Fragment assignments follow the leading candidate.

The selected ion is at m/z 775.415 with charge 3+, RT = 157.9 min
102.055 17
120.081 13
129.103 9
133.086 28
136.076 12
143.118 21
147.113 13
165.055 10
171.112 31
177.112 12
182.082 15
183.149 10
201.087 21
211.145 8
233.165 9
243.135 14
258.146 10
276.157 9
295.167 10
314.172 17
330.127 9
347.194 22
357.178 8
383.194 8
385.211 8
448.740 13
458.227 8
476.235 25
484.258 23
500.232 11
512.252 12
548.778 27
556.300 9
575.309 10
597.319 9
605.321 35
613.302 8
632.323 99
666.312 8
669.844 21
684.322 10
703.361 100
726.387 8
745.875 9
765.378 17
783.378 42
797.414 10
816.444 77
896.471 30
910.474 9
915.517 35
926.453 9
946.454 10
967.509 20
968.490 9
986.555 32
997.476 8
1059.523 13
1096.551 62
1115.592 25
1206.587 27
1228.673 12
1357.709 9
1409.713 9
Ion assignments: E immonium 102.06, y1-H2O 129.10, a2 143.12, y1 147.11, b2 171.11, y2-H2O 258.15, y2 276.16, y5²⁺ 295.17, LAE internal 314.17, VDD internal 330.13, y3 347.19, b4 385.21, y4-H2O 458.23, y4 476.24, b5 500.23, y11-H2O²⁺ 556.30, b7-H2O 666.31, b7 684.32, b8-H2O 765.38, b8 783.38, b9 896.47, b10 967.51, b11 1096.55, y12 1228.67, y13 1357.71
Match: VAVDDPSVLAEVEAVLAGIEAEK - 95%
PTMs: none
Calculated monoisotopic mass: 2323.2159 Da
Explained intensity: 35%
Cleavages seen: 13 of 22
Protein match: Hexose transporter (HXT7, A6ZYU3)
Organism: Saccharomyces cerevisiae
Measured neutral mass: 2323.223 Da

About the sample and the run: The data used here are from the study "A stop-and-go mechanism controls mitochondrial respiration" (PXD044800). Species sampled: Saccharomyces cerevisiae. Recorded for this sample: material: mitochondria. Digestion of the proteins employed trypsin. Acquisition instrument: Orbitrap Exploris 480.